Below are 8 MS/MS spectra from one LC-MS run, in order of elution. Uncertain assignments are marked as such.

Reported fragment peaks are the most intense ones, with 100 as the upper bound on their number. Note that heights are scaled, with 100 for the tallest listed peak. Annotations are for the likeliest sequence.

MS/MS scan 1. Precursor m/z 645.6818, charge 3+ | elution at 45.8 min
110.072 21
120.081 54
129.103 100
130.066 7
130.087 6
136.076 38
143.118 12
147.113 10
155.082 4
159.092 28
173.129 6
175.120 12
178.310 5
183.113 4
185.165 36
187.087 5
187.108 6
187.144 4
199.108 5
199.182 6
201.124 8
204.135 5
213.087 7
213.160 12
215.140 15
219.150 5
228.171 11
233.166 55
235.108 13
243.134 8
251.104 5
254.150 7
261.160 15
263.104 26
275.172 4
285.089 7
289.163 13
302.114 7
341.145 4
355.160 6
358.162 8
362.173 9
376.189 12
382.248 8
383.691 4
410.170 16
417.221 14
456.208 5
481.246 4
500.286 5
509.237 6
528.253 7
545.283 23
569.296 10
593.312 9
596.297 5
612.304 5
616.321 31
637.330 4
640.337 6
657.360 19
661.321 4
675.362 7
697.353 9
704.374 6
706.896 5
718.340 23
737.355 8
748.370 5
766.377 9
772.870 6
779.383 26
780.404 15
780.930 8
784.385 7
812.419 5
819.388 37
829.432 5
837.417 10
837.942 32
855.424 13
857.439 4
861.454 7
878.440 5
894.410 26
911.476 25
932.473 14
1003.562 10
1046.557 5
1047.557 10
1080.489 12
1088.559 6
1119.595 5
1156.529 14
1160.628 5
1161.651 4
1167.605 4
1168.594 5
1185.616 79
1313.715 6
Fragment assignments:
- 147.113: y1
- 275.172: y2
- 661.321: y5
- 718.340: y6
- 819.388: y7
- 932.473: y8
- 1088.559: y10
- 1185.616: y11
- 593.312: y11^2
- 1313.715: y12
- 657.360: y12^2
- 706.896: y13^2
- 837.942: y15^2
- 911.476: y16^2
- 261.160: b2
- 376.189: b3
- 1003.562: b9
- 129.103: y1-H2O
- 130.087: y1-NH3
- 1167.605: y11-H2O
- 1168.594: y11-NH3
- 829.432: y15-NH3^2
- 233.166: a2
- 254.150: int. PGV
- 362.173: int. DFV
- 382.248: int. VKPG
- 410.170: int. FDF
- 120.081: imm. F
Peptide call: IFDFVKPGVITGD[+57.0215]DVQK
Estimated confidence: 35%
Close rivals: IFDFVKPGVITGDD[+57.0215]VQK - 35%
The peaks do not settle the modification site.

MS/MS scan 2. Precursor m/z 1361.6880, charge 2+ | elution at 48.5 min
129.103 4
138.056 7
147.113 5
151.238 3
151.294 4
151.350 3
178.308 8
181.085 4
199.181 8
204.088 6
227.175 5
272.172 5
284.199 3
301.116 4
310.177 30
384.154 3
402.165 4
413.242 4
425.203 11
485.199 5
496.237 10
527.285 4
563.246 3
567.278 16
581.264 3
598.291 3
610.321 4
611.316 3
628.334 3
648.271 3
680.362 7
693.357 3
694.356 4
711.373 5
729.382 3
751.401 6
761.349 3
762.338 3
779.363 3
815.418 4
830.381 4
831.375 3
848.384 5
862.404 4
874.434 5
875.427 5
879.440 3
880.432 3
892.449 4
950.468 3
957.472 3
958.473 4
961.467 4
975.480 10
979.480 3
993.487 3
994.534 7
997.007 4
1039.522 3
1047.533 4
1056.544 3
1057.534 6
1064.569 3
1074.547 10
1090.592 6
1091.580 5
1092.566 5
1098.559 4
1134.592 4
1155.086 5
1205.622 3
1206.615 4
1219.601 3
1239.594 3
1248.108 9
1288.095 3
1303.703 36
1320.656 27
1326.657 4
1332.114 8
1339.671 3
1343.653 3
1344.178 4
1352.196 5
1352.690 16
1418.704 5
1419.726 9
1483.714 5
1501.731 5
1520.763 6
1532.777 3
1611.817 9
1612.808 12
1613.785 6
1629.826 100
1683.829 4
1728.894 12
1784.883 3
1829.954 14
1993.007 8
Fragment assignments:
- 147.113: y1
- 310.177: y2
- 425.203: y3
- 496.237: y4
- 567.278: y5
- 680.362: y6
- 751.401: y7
- 880.432: y8
- 1090.592: y10
- 1303.703: y12
- 1532.777: y14
- 1629.826: y15
- 815.418: y15^2
- 1728.894: y16
- 1829.954: y17
- 1993.007: y18
- 997.007: y18^2
- 1047.533: y19^2
- 1155.086: y21^2
- 1219.601: y22^2
- 1248.108: y23^2
- 227.175: b2
- 284.199: b3
- 413.242: b4
- 527.285: b5
- 628.334: b6
- 729.382: b7
- 892.449: b8
- 993.487: b9
- 1092.566: b10
- 1418.704: b13
- 1206.615: b23^2
- 129.103: y1-H2O
- 1611.817: y15-H2O
- 1612.808: y15-NH3
- 1239.594: y23-NH3^2
- 610.321: b6-H2O
- 611.316: b6-NH3
- 711.373: b7-H2O
- 874.434: b8-H2O
- 875.427: b8-NH3
- 975.480: b9-H2O
- 1074.547: b10-H2O
- 1613.785: b15-H2O
- 199.181: a2
- 1064.569: a10
- 1352.196: precursor-H2O^2
- 1352.690: precursor-NH3^2
- 301.116: int. GEN
- 384.154: int. PNDG
- 402.165: int. GENT
Peptide call: LIGENTTYTVPNDGRPLEAIAADYK selected as M+1
Estimated confidence: 99%

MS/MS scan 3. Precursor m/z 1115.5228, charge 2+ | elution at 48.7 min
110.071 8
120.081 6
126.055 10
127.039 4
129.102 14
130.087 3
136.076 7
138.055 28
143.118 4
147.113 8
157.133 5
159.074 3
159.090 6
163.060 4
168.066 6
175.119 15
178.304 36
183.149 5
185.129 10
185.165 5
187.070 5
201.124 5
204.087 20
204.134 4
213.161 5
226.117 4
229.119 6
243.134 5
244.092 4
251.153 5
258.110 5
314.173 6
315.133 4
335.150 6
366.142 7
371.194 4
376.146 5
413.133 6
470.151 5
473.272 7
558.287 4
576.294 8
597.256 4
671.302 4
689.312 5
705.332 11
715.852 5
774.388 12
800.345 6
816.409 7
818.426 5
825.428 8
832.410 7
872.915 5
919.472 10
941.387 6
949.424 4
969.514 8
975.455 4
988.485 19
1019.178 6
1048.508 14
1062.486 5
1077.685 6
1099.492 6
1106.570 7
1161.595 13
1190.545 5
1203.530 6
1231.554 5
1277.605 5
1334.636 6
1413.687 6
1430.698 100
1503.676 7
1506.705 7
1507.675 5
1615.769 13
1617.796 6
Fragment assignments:
- 175.119: y1
- 335.150: y2
- 576.294: y4
- 705.332: y5
- 818.426: y6
- 919.472: y7
- 1048.508: y8
- 1161.595: y9
- 1430.698: y12
- 715.852: y12^2
- 1615.769: y14
- 872.915: y15^2
- 185.129: b2
- 314.173: b3
- 800.345: b8
- 597.256: b6-H2O
- 157.133: a2
- 244.092: int. GEG
- 315.133: int. EGQ
- 371.194: int. LEQ
Peptide call: ALEN[+0.9840]GEGQPGDIETLEQLC[+57.0215]R
Estimated confidence: 90%

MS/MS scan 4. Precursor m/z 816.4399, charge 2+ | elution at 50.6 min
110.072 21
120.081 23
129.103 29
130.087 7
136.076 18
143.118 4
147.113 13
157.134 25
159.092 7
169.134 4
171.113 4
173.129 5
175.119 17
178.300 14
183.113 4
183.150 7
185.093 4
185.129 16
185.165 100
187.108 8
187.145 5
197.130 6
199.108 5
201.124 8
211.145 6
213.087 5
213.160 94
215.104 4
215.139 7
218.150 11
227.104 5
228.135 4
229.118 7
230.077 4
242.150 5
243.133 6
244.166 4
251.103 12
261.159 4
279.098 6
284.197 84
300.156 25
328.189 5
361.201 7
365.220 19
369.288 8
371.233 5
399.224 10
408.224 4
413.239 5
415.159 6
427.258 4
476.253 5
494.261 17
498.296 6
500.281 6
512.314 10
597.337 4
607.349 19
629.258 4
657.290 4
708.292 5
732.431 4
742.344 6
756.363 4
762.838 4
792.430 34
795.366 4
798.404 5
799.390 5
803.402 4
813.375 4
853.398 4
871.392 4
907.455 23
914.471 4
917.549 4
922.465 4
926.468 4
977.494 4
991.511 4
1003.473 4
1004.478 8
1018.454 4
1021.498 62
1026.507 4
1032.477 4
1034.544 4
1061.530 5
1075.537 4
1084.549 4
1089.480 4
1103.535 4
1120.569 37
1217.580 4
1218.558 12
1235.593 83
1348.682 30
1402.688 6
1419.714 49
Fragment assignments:
- 147.113: y1
- 218.150: y2
- 365.220: y3
- 907.455: y8
- 1021.498: y9
- 1120.569: y10
- 1235.593: y11
- 1348.682: y12
- 1419.714: y13
- 213.160: b2
- 284.197: b3
- 512.314: b5
- 129.103: y1-H2O
- 130.087: y1-NH3
- 201.124: y2-NH3
- 1004.478: y9-NH3
- 1103.535: y10-NH3
- 1217.580: y11-H2O
- 1218.558: y11-NH3
- 1402.688: y13-NH3
- 185.165: a2
- 157.134: int. IA-CO
- 185.129: int. IA
- 187.108: int. DV-CO
- 215.104: int. DV
- 229.118: int. ID
- 242.150: int. QL
- 300.156: int. AID
- 328.189: int. IDV
- 399.224: int. AIDV
- 413.239: int. IAID
- 120.081: imm. F
Peptide call: VIAIDVNQ[+0.9840]GQLDFAK
Estimated confidence: 65%
Close rivals: VIAIDVNQGQ[+0.9840]LDFAK - 30%
The peaks do not settle the modification site.

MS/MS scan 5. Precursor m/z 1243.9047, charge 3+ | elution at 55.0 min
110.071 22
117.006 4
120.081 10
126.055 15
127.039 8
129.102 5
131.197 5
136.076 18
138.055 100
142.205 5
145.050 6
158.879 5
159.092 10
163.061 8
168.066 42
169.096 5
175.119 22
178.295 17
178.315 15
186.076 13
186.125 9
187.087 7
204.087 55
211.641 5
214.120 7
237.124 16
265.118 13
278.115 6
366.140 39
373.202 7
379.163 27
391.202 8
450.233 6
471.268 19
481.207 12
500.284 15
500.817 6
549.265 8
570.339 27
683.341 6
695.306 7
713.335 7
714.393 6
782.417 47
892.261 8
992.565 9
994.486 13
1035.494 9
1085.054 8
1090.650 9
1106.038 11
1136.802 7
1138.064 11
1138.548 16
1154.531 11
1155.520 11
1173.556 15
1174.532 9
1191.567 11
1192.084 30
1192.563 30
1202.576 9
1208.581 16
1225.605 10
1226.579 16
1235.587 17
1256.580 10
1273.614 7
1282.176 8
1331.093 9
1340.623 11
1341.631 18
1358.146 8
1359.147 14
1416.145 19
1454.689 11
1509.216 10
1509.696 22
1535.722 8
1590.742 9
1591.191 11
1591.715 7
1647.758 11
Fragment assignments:
- 175.119: y1
- 471.268: y4
- 570.339: y5
- 782.417: y7
- 994.486: y9
- 1154.531: y10
- 1340.623: y12
- 1191.567: y21^2
- 265.118: b2
- 379.163: b3
- 549.265: b5
- 1416.145: b24^2
- 1235.587: y11-H2O
- 695.306: b6-NH3
- 237.124: a2
- 110.071: imm. H
- 136.076: imm. Y
- 159.092: imm. W
- 1341.631: y12 13C
Peptide call: TYNVAYWGNNYYDVN[+0.9840]ELGHISVC[+57.0215]PDPDVPQAR selected as M+2
Estimated confidence: 45%
Close rivals: TYNVAYWGNNYYDVNELGHISVC[+57.0215]PDPDVPQAR selected as M+3 - 20%; TYNVAYWGNN[+0.9840]YYDVNELGHISVC[+57.0215]PDPDVPQAR selected as M+2 - 10%; TYNVAYWGN[+0.9840]NYYDVNELGHISVC[+57.0215]PDPDVPQAR selected as M+2 - 10%
A deamidated peptide is hard to tell from a heavier isotope of the unmodified one.

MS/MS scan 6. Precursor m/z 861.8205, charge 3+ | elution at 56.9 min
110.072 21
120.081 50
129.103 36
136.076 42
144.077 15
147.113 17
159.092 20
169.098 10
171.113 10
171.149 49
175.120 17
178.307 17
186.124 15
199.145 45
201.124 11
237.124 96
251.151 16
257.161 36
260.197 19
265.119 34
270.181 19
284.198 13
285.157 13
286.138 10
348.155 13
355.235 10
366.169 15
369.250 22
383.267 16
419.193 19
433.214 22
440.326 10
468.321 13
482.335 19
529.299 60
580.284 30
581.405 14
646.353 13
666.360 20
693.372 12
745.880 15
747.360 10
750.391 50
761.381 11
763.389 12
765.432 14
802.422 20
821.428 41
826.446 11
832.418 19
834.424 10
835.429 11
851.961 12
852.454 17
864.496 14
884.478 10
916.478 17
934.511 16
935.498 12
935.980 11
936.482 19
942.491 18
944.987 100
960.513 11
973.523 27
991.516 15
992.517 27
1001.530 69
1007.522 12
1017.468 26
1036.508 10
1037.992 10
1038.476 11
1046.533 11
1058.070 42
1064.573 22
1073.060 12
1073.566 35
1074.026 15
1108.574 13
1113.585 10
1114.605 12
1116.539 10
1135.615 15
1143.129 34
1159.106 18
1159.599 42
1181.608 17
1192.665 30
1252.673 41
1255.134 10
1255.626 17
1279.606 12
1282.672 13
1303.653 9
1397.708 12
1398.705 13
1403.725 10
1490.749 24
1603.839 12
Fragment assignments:
- 147.113: y1
- 646.353: y5
- 761.381: y6
- 832.418: y7
- 960.513: y8
- 1403.725: y12
- 1490.749: y13
- 745.880: y13^2
- 1603.839: y14
- 802.422: y14^2
- 851.961: y15^2
- 916.478: y16^2
- 944.987: y17^2
- 1001.530: y18^2
- 1058.070: y19^2
- 1114.605: y20^2
- 1143.129: y21^2
- 1192.665: y22^2
- 199.145: b2
- 355.235: b4
- 468.321: b5
- 581.405: b6
- 129.103: y1-H2O
- 935.980: y17-H2O^2
- 936.482: y17-NH3^2
- 992.517: y18-H2O^2
- 171.149: a2
- 440.326: a5
- 270.181: int. VGL
- 284.198: int. GLL
- 286.138: int. GEV
- 369.250: int. VVGL
- 383.267: int. VGLL
Peptide call: VVVGLLLGEVISTNDLKADEDRVK selected as M+1
Estimated confidence: 99%

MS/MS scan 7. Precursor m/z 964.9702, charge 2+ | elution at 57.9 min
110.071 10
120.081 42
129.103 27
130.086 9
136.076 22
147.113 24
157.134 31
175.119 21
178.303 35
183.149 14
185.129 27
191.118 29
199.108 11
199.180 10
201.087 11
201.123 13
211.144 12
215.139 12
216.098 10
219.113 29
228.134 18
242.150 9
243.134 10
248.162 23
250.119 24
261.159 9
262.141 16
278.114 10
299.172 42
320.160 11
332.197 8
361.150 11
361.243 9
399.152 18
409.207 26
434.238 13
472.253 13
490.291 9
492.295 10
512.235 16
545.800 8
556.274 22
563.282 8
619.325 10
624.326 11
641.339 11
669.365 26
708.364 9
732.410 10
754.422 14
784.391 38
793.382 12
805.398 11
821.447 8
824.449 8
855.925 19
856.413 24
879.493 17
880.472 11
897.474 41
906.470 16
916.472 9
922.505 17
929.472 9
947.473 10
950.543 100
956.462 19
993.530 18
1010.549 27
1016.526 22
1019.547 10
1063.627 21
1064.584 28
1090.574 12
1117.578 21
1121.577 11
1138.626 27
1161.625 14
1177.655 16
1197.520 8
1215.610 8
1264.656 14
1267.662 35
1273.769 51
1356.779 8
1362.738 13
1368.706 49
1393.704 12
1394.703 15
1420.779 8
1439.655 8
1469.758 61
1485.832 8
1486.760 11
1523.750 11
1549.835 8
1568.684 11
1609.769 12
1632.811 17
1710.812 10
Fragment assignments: -
Peptide call: unknown

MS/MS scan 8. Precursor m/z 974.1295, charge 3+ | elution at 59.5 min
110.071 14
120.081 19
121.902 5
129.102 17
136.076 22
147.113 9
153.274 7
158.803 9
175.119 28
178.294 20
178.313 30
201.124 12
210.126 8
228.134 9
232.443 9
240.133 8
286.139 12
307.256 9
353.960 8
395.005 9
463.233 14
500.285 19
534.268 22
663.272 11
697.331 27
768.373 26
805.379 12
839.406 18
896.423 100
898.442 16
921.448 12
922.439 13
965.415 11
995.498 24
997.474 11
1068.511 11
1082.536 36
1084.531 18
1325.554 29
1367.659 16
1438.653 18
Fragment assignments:
- 175.119: y1
- 463.233: y4
- 534.268: y5
- 697.331: y6
- 768.373: y7
- 839.406: y8
- 896.423: y9
- 995.498: y10
- 1082.536: y11
- 1367.659: y14
- 1325.554: b13
- 201.124: int. LS
- 228.134: int. VGA
- 136.076: imm. Y
Peptide call: AN[+0.9840]GDGWGLSSSYEIIDGLSVGAAYASSNR selected as M+2
Estimated confidence: 75%
Close rivals: ANGDGWGLSSSYEIIDGLSVGAAYASSNR selected as M+3 - 15%
A deamidated peptide is hard to tell from a heavier isotope of the unmodified one.

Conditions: Digestion: trypsin. The measurements used Orbitrap Fusion Lumos as the mass spectrometer and HCD for fragmentation.